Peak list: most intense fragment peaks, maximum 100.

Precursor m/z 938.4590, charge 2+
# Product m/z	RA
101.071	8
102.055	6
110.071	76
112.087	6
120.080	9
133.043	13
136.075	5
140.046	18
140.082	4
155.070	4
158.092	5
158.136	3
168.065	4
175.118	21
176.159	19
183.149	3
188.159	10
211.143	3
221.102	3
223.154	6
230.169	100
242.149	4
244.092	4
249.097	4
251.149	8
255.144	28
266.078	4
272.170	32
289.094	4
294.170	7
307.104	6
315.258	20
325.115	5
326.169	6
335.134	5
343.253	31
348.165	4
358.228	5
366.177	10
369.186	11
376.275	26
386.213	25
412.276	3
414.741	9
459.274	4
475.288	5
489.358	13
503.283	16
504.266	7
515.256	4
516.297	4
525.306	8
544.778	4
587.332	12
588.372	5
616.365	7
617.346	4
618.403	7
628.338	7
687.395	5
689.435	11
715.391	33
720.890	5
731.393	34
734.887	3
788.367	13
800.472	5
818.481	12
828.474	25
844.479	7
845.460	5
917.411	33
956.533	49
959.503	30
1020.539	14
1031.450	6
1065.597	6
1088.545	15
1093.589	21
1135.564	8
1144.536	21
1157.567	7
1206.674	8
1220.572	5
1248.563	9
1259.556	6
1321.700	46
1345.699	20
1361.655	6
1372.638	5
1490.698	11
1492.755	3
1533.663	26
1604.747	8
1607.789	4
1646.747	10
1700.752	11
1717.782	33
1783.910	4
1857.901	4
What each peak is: tag ion (230.169), b4 (731.393), y7 (917.411), y2 (272.170), b1 (343.253), b6 (959.503), y2-NH3 (255.144), y12 (1533.663), y3 (386.213), y1 (175.118), a1 (315.258), b2 (503.283), b7 (1088.545), y6 (788.367), immonium C(cam) (133.043), y3-NH3 (369.186), b10 (1490.698), b8 (1248.563), b11 (1604.747), b5 (844.479), b3 (616.365), y5 (628.338), immonium R-NH3 (112.087), b9 (1361.655), immonium E (102.055), a3 (588.372), a2 (475.288), y1-NH3 (158.092), a8 (1220.572), y4 (515.256)
Candidate peptides:
#1 (tmt)-LC(cam)LDIN(deam)EC(cam)LENPR (prob. 0.65)
#2 another sequence or form (prob. 0.35)
Measured neutral mass: 1874.903 Da

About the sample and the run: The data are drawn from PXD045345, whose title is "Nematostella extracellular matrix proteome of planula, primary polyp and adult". The sample comes from Nematostella vectensis. Recorded for this sample: material: decellularized mesoglea (extracellular matrix). Cleavage enzyme: trypsin. The data come from Q Exactive.